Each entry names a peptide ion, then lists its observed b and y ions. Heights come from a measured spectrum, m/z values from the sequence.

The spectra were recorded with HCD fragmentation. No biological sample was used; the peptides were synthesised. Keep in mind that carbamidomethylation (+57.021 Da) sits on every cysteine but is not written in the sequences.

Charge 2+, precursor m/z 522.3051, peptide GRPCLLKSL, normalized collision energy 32
<p m="132.10" h="90"/> [y1+]
<p m="214.13" h="70"/> [b2+]
<p m="219.13" h="270"/> [y2+]
<p m="236.11" h="20"/> [b4++]
<p m="292.65" h="50"/> [b5++]
<p m="347.23" h="130"/> [y3+]
<p m="349.19" h="20"/> [b6++]
<p m="413.24" h="20"/> [b7++]
<p m="415.74" h="20"/> [y7++]
<p m="456.76" h="420"/> [b8++]
<p m="460.31" h="10"/> [y4+]
<p m="471.21" h="100"/> [b4+]
<p m="584.30" h="370"/> [b5+]
<p m="697.38" h="999"/> [b6+]
<p m="825.48" h="490"/> [b7+]
<p m="830.48" h="30"/> [y7+]
<p m="912.51" h="20"/> [b8+]

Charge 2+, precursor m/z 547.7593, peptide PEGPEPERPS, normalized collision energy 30
<p m="203.10" h="80"/> [y2+]
<p m="227.10" h="629"/> [b2+]
<p m="284.12" h="260"/> [b3+]
<p m="406.20" h="90"/> [y7++]
<p m="434.71" h="80"/> [y8++]
<p m="446.71" h="50"/> [b8++]
<p m="510.22" h="150"/> [b5+]
<p m="585.30" h="529"/> [y5+]
<p m="714.34" h="80"/> [y6+]
<p m="811.39" h="260"/> [y7+]
<p m="868.42" h="999"/> [y8+]
<p m="892.42" h="40"/> [b8+]
<p m="997.46" h="280"/> [y9+]

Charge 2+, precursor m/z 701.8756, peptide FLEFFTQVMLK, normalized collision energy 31
<p m="147.11" h="110"/> [y1+]
<p m="260.20" h="140"/> [y2+]
<p m="261.16" h="829"/> [b2+]
<p m="390.20" h="400"/> [b3+]
<p m="391.24" h="170"/> [y3+]
<p m="433.74" h="20"/> [y7++]
<p m="490.31" h="160"/> [y4+]
<p m="537.27" h="80"/> [b4+]
<p m="618.36" h="130"/> [y5+]
<p m="719.41" h="410"/> [y6+]
<p m="866.48" h="669"/> [y7+]
<p m="1012.51" h="60"/> [b8+]
<p m="1013.55" h="749"/> [y8+]
<p m="1142.59" h="999"/> [y9+]
<p m="1255.68" h="70"/> [y10+]

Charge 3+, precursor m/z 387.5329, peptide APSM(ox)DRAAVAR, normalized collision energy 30
<p m="169.10" h="60"/> [b2+]
<p m="175.12" h="119"/> [y1+]
<p m="246.16" h="30"/> [y2+]
<p m="322.20" h="194"/> [y6++]
<p m="345.22" h="45"/> [y3+]
<p m="379.72" h="89"/> [y7++]
<p m="416.26" h="45"/> [y4+]
<p m="453.23" h="164"/> [y8++]
<p m="487.30" h="45"/> [y5+]
<p m="496.75" h="999"/> [y9++]
<p m="545.28" h="239"/> [y10++]

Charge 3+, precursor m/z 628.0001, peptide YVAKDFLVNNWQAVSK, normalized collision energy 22
<p m="147.11" h="88"/> [y1+]
<p m="234.14" h="500"/> [y2+]
<p m="263.14" h="411"/> [b2+]
<p m="333.21" h="118"/> [y3+]
<p m="334.18" h="29"/> [b3+]
<p m="359.70" h="88"/> [y6++]
<p m="404.25" h="235"/> [y4+]
<p m="416.72" h="118"/> [y7++]
<p m="419.23" h="206"/> [b7++]
<p m="468.76" h="235"/> [b8++]
<p m="473.74" h="470"/> [y8++]
<p m="523.27" h="206"/> [y9++]
<p m="525.78" h="206"/> [b9++]
<p m="532.31" h="470"/> [y5+]
<p m="582.81" h="264"/> [b10++]
<p m="675.85" h="147"/> [b11++]
<p m="718.39" h="529"/> [y6+]
<p m="724.37" h="147"/> [b6+]
<p m="739.88" h="59"/> [b12++]
<p m="774.91" h="29"/> [y13++]
<p m="775.39" h="176"/> [b13++]
<p m="810.43" h="999"/> [y14++]
<p m="824.93" h="88"/> [b14++]
<p m="832.43" h="411"/> [y7+]
<p m="837.45" h="911"/> [b7+]
<p m="859.96" h="118"/> [y15++]
<p m="936.52" h="500"/> [b8+]
<p m="946.47" h="793"/> [y8+]
<p m="1045.54" h="118"/> [y9+]
<p m="1050.56" h="88"/> [b9+]
<p m="1164.60" h="88"/> [b10+]

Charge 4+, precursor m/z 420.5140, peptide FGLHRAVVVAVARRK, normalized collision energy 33
<p m="147.11" h="130"/> [y1+]
<p m="205.10" h="60"/> [b2+]
<p m="228.13" h="20"/> [b6+++]
<p m="303.21" h="10"/> [y2+]
<p m="306.17" h="10"/> [b5++]
<p m="341.69" h="20"/> [b6++]
<p m="350.73" h="20"/> [y6++]
<p m="400.27" h="60"/> [y7++]
<p m="408.94" h="50"/> [y11+++]
<p m="449.80" h="60"/> [y8++]
<p m="454.62" h="220"/> [y12+++]
<p m="492.32" h="190"/> [y13+++]
<p m="499.34" h="20"/> [y9++]
<p m="511.33" h="999"/> [y14+++]
<p m="534.85" h="60"/> [y10++]
<p m="629.42" h="20"/> [y5+]

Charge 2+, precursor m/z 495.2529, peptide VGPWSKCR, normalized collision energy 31
<p m="157.10" h="40"/> [b2+]
<p m="175.12" h="50"/> [y1+]
<p m="254.15" h="20"/> [b3+]
<p m="335.15" h="50"/> [y2+]
<p m="368.68" h="90"/> [y5++]
<p m="408.20" h="50"/> [b7++]
<p m="417.21" h="849"/> [y6++]
<p m="445.72" h="999"/> [y7++]
<p m="463.24" h="90"/> [y3+]
<p m="550.28" h="509"/> [y4+]
<p m="736.36" h="350"/> [y5+]
<p m="833.41" h="130"/> [y6+]
<p m="890.43" h="130"/> [y7+]